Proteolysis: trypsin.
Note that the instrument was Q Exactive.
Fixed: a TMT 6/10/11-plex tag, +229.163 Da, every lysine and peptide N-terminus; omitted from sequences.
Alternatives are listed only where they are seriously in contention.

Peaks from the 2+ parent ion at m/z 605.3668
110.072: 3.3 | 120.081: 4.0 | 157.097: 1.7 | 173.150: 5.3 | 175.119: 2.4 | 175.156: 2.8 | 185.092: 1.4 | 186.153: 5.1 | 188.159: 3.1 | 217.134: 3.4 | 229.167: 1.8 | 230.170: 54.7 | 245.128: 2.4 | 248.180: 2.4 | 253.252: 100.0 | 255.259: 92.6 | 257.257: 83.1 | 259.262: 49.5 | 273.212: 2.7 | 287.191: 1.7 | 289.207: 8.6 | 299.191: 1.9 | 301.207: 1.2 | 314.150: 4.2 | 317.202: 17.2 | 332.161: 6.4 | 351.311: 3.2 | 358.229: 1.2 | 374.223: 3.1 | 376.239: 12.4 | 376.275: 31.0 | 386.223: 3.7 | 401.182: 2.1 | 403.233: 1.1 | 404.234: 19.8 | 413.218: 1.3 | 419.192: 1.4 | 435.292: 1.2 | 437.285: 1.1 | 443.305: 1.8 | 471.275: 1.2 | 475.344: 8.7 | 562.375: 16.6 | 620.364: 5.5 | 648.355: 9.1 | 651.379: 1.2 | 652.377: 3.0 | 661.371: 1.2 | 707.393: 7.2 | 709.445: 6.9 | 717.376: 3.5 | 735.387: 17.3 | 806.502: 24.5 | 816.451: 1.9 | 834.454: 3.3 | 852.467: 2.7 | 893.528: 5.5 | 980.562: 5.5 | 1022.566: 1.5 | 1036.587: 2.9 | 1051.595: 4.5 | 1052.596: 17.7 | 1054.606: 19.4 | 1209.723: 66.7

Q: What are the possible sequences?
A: SSPFSVK
Confidence: almost certain, 99%

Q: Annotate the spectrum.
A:
immonium F: 120.081
tag ion: 230.170
a1: 289.207
internal SPF-H2O: 314.150
b1: 317.202
internal SPF: 332.161
a2: 376.239
y1: 376.275
b2-H2O: 386.223
b2: 404.234
internal SPFS: 419.192
y2: 475.344
y3: 562.375
a4: 620.364
b4: 648.355
a5: 707.393
y4: 709.445
b5-H2O: 717.376
b5: 735.387
y5: 806.502
b6-H2O: 816.451
b6: 834.454
y6: 893.528
prec: 1209.723

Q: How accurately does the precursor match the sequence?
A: Theoretical m/z = 605.3658, thus error = +1.6 ppm.